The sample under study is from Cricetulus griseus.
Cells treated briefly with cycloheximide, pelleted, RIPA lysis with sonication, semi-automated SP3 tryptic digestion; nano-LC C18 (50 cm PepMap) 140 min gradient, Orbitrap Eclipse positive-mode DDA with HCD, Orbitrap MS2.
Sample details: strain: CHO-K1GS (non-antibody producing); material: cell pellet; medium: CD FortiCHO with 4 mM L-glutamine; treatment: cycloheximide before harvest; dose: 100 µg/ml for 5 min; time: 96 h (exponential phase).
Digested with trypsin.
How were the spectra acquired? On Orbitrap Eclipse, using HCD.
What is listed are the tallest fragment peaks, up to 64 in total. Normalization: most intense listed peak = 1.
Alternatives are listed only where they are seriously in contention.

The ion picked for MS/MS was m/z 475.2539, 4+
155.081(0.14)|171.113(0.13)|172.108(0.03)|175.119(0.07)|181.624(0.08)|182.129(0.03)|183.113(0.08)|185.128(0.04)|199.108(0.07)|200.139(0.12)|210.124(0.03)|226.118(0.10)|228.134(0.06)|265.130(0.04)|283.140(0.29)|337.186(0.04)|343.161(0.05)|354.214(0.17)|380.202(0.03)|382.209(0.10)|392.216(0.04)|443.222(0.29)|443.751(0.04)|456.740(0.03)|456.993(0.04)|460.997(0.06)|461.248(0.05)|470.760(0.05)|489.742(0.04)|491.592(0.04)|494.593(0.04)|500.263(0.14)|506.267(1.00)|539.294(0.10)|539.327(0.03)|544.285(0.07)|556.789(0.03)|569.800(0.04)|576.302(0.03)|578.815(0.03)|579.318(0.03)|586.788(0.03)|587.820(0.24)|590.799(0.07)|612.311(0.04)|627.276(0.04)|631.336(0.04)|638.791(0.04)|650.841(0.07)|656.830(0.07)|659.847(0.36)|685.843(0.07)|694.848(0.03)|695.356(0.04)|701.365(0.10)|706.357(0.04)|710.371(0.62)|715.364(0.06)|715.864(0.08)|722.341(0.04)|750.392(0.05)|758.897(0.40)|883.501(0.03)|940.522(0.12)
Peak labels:
155.081	b2
171.113	int(PT-28)
199.108	int(PT)
200.139	int(QV-28)
226.118	int(PQ)
228.134	int(QV)
265.130	b3-18
283.140	b3
343.161	int(PTGS)
354.214	a4
382.209	b4
392.216	y11^3
460.997	y18^4
461.248	b5-18
470.760	y9^2
506.267	y15^3
539.294	y10^2
578.815	y11-18^2
579.318	y11-18^2 M+1
587.820	y11^2
631.336	y12^2
650.841	y13-18^2
659.847	y13^2
701.365	y14-18^2
706.357	b8-18
710.371	y14^2
758.897	y15^2
883.501	y8
940.522	y9
What it could be:
- GPQVPTGSPHGSTRPPPTK | 0.99
Molecular formula: C82H132N26O26; Calculated mass: 1896.9806 Da; Intensity explained: 70%; Bonds covered: 11 of 18; Stretches of unproven order: S12-K19